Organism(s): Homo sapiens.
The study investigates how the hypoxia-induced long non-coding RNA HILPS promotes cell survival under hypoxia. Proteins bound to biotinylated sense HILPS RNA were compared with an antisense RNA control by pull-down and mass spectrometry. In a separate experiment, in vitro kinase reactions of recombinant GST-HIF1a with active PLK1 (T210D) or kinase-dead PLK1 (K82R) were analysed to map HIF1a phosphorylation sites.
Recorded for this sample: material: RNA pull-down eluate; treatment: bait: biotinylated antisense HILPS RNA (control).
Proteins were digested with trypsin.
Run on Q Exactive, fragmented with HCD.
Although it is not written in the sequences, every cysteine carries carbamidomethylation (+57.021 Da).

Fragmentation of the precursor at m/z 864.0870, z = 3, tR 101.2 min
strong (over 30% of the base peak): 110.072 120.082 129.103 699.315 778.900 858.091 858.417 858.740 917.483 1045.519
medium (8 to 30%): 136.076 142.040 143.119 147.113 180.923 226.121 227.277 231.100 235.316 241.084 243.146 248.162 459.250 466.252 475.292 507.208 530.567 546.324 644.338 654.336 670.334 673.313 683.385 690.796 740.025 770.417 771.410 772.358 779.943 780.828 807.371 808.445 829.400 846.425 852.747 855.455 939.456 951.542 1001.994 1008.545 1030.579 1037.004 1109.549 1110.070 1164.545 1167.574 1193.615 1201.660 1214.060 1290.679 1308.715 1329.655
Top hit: EENKSDMNTVLNYIFSHAQVTK, carrying a sodium ion in place of a proton (+21.982 Da) at an undetermined site
Reliability: 90%
Observed mass: 2589.239 Da
Matched peaks: 110.072 -> imm(H), 120.082 -> imm(F), 129.103 -> y1-H2O, 136.076 -> imm(Y), 147.113 -> y1, 231.100 -> a2, 241.084 -> b2-H2O, 243.146 -> int. NK, 248.162 -> y2, 459.250 -> y8++, 475.292 -> y4, 546.324 -> y5, 654.336 -> y11++, 683.385 -> y6, 690.796 -> b12-NH3++, 699.315 -> b12++, 770.417 -> y7, 780.828 -> b13++, 858.091 -> p-H2O+++, 858.417 -> p-NH3+++, 917.483 -> y8, 1001.994 -> y17++, 1030.579 -> y9, 1037.004 -> y18-NH3++, 1045.519 -> y18++, 1109.549 -> y19++, 1193.615 -> y10, 1214.060 -> b21-NH3++